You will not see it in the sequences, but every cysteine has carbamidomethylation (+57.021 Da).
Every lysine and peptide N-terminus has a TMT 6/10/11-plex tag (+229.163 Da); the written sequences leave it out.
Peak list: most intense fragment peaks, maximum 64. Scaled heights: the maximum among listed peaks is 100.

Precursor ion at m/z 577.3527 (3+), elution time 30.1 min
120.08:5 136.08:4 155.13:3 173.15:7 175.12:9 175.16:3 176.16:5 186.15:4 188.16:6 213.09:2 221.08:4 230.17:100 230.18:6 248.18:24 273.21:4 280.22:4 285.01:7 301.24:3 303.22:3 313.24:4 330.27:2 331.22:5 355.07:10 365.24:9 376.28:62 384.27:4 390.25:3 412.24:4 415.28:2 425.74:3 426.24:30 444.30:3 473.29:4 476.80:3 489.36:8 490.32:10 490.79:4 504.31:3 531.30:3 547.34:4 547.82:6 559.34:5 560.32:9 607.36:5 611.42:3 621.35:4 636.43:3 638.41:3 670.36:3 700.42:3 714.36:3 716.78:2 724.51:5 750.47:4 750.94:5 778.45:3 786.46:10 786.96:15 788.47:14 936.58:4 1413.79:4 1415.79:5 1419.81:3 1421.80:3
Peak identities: 376.28 y1 +K; 489.36 y2 +L; 636.43 y3 +F; 750.47 y4 +N; 700.42 y7²⁺ +YKE; 331.22 b1 +T; 490.79 b4²⁺ +YKE; 547.82 b5²⁺ +N; 621.35 b6²⁺ +F; 303.22 a1; 120.08 Imm-F; 136.08 Imm-Y; 230.17 intact tag
Proposed sequence: TYKENFLK, probability 0.98
Modified residues: only the fixed ones; Calculated mass: 1729.0383 Da; Share of listed intensity explained: 42%; Bonds covered: 5 of 7; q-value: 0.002; Source protein: Ubiquitin carboxyl-terminal hydrolase 39 (Usp39, A6IAA2); Species: Rattus norvegicus; Order not shown by the fragments: Y2-E4

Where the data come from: Species of origin: Rattus norvegicus. Sample details: material: whole brain. enzyme=trypsin. For these measurements the instrument was Orbitrap Fusion and fragmentation was done by HCD.